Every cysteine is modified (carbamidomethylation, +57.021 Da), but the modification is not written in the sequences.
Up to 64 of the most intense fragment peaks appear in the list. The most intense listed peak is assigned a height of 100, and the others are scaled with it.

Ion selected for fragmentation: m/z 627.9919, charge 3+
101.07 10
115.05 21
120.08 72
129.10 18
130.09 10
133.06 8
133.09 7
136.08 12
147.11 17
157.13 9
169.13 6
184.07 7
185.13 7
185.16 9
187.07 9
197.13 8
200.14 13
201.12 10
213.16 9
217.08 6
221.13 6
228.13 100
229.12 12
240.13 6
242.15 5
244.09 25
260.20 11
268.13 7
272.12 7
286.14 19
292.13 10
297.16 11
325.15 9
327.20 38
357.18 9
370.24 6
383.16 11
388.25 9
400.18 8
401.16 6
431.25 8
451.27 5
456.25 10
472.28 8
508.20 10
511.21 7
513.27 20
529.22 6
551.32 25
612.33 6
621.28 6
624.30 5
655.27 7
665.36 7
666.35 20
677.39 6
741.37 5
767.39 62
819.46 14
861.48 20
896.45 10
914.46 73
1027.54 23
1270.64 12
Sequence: (carb)-ALVEGVDQLFTDYQIK
Estimated confidence: confident, 99%
Runners-up: none
Modified residues: carbamylation on the N-terminus
Formula: C85H132N20O28
Theoretical neutral mass: 1880.9520 Da
Precursor mass error: +1.0 ppm
Backbone bonds with an ion: 14 of 15
Protein: Complement C5 (C5, P01031)
Residues: 1441-1456
Organism: Homo sapiens
Neutral mass: 1880.954 Da
Residues whose order the peaks leave open: D7-Q8
Assignments:
* 228.13 = b2
* 914.46 = y7
* 120.08 = imm(F)
* 767.39 = y6
* 327.20 = b3
* 551.32 = y4
* 244.09 = DQ internal
* 1027.54 = y8
* 115.05 = b1
* 666.35 = y5
* 513.27 = b5
* 286.14 = VEG internal
* 129.10 = y1-H2O
* 147.11 = y1
* 200.14 = a2
* 136.08 = imm(Y)
* 229.12 = VE internal
* 1270.64 = y10
* 260.20 = y2
* 101.07 = imm(Q)
* 456.25 = b4
* 508.20 = TDYQ internal
* 896.45 = y7-H2O
* 201.12 = VE-CO internal
* 292.13 = YQ internal
* 130.09 = y1-NH3
* 187.07 = EG internal
* 185.16 = LV-CO internal
* 388.25 = y3
* 213.16 = LV internal
* 357.18 = DQL internal
* 400.18 = GVDQ internal
* 272.12 = GVD internal
* 268.13 = VEG-H2O internal
* 401.16 = EGVD internal
* 370.24 = y3-H2O
* 612.33 = b6
* 217.08 = TD internal
* 242.15 = QL internal

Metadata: The sample is from Homo sapiens. Sample details: extract: depleted plasma, basic reversed-phase peptide fraction; fraction: 3. Digestion was done with trypsin. For these spectra the fragmentation method was HCD.